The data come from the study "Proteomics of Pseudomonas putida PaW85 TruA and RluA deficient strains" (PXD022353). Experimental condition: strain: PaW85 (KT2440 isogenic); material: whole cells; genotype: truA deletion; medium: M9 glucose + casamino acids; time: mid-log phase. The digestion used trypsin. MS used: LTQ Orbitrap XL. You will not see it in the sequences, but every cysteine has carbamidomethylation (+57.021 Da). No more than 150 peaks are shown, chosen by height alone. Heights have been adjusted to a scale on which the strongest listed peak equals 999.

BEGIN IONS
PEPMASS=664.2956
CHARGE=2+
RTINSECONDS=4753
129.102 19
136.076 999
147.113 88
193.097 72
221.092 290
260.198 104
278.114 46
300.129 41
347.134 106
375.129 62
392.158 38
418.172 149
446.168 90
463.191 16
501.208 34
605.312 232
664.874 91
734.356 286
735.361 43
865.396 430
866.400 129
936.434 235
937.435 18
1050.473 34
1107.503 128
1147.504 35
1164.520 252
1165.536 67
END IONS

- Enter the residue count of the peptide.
  Residue count: 12.

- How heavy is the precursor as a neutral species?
  It is 1326.577 Da, since (m/z − 1.00728) × 2 gives that value.

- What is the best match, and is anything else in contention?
  YGGNAMESEELK
Chance of being right: 99%

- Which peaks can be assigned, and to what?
  129.10 -> y1-H2O, 136.08 -> imm(Y), 147.11 -> y1, 193.10 -> a2, 221.09 -> b2, 260.20 -> y2, 278.11 -> b3, 300.13 -> internal GGNA, 375.13 -> b4-NH3, 392.16 -> b4, 446.17 -> b5-NH3, 463.19 -> b5, 605.31 -> y5, 734.36 -> y6, 735.36 -> y6 iso1, 865.40 -> y7, 866.40 -> y7 iso1, 936.43 -> y8, 937.44 -> y8 iso1, 1050.47 -> y9, 1107.50 -> y10, 1147.50 -> y11-NH3, 1164.52 -> y11

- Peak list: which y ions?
  y1, y2, y5, y6, y7, y8, y9, y10 and y11.

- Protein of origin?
  Acetylglutamate kinase (argB, P59300), residues 34 to 45.